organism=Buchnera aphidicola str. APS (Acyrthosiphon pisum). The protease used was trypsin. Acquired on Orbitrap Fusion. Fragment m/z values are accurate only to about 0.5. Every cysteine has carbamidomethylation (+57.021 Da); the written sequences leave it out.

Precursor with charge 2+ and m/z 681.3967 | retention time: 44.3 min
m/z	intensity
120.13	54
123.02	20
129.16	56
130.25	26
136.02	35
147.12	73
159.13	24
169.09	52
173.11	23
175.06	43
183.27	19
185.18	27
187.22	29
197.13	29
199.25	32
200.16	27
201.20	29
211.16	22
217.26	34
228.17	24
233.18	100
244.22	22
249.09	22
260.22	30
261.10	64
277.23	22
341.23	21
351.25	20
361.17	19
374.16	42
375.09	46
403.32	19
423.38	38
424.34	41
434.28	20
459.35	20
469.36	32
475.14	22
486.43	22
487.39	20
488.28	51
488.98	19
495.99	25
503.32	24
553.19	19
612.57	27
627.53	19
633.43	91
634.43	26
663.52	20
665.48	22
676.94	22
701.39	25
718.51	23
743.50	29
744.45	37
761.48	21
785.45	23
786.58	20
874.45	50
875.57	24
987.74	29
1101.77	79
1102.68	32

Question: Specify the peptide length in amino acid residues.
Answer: 11 residues.

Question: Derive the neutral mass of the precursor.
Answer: The m/z less the proton mass (1.00728), all multiplied by 2, is 1360.779 Da.

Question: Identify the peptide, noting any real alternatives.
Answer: {"M(ox)LNLLQPIYLK": "firm"}

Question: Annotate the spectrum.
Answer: [(233.18, "a2"), (633.43, "y5"), (1101.77, "y9"), (147.12, "y1"), (261.10, "b2"), (129.16, "y1-H2O"), (120.13, "a1"), (488.28, "b4"), (874.45, "y7"), (375.09, "b3"), (423.38, "y3"), (136.02, "Y immonium"), (260.22, "y2"), (987.74, "y8"), (634.43, "y5 M+1"), (875.57, "y7 M+1"), (761.48, "y6")]